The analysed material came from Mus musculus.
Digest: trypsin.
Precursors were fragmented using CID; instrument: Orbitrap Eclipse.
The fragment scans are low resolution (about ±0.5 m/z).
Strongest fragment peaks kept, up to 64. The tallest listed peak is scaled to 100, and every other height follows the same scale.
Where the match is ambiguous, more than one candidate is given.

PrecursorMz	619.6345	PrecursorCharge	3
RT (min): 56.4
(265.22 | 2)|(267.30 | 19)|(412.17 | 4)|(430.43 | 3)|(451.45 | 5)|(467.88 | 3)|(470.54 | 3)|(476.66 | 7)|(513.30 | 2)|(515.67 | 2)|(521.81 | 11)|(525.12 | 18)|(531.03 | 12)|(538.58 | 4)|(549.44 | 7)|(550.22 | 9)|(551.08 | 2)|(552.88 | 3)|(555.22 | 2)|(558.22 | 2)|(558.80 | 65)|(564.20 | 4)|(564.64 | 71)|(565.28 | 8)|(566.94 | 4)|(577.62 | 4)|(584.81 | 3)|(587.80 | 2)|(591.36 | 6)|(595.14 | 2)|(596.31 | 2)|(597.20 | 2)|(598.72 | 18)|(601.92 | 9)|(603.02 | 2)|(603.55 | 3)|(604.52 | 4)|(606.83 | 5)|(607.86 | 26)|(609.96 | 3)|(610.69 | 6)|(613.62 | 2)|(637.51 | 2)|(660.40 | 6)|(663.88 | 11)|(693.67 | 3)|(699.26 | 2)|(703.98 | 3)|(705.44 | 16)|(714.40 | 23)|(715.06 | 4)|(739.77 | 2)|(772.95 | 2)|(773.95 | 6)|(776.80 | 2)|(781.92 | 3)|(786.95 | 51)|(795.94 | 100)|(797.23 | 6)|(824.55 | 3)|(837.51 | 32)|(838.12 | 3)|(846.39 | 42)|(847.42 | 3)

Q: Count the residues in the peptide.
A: Peptide length = 12 residues.

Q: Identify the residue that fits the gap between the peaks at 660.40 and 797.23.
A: The step is 136.83; histidine (H) has residue mass 137.06 and matches it.

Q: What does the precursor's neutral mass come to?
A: Taking the proton mass 1.00728 off the m/z and then multiplying by 3 gives 1855.882 Da.

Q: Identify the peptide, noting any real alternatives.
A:
- [TMTpro]-NLQHHDYNTYTF 99%

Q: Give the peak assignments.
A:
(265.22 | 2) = unknown|(267.30 | 19) = unknown|(412.17 | 4) = unknown|(430.43 | 3) = unknown|(451.45 | 5) = unknown|(467.88 | 3) = unknown|(470.54 | 3) = unknown|(476.66 | 7) = unknown|(513.30 | 2) = unknown|(515.67 | 2) = unknown|(521.81 | 11) = y8-18(2+)|(525.12 | 18) = b6(2+) or b10-18(3+)|(531.03 | 12) = unknown|(538.58 | 4) = unknown|(549.44 | 7) = unknown|(550.22 | 9) = unknown|(551.08 | 2) = unknown|(552.88 | 3) = unknown|(555.22 | 2) = unknown|(558.22 | 2) = unknown|(558.80 | 65) = unknown|(564.20 | 4) = unknown|(564.64 | 71) = b11(3+)|(565.28 | 8) = unknown|(566.94 | 4) = unknown|(577.62 | 4) = unknown|(584.81 | 3) = unknown|(587.80 | 2) = unknown|(591.36 | 6) = unknown|(595.14 | 2) = unknown|(596.31 | 2) = unknown|(597.20 | 2) = unknown|(598.72 | 18) = unknown|(601.92 | 9) = unknown|(603.02 | 2) = unknown|(603.55 | 3) = unknown|(604.52 | 4) = unknown|(606.83 | 5) = unknown|(607.86 | 26) = unknown|(609.96 | 3) = unknown|(610.69 | 6) = unknown|(613.62 | 2) = unknown|(637.51 | 2) = unknown|(660.40 | 6) = b3|(663.88 | 11) = b8(2+)|(693.67 | 3) = unknown|(699.26 | 2) = unknown|(703.98 | 3) = unknown|(705.44 | 16) = b9-18(2+)|(714.40 | 23) = b9(2+)|(715.06 | 4) = unknown|(739.77 | 2) = unknown|(772.95 | 2) = unknown|(773.95 | 6) = unknown|(776.80 | 2) = unknown|(781.92 | 3) = unknown|(786.95 | 51) = b10-18(2+)|(795.94 | 100) = b10(2+)|(797.23 | 6) = b4|(824.55 | 3) = unknown|(837.51 | 32) = b11-18(2+)|(838.12 | 3) = unknown|(846.39 | 42) = b11(2+)|(847.42 | 3) = unknown

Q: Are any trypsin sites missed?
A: No, none.

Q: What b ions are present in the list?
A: b3, b4, b8, b9, b10 and b11.

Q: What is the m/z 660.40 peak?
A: You are looking at b3 at m/z 660.40, which corresponds to the first 3 residues (NLQ), charge 1+.

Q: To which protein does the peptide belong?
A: NADH dehydrogenase [ubiquinone] flavoprotein 3, mitochondrial (Ndufv3, Q8BK30), residues 69 to 80.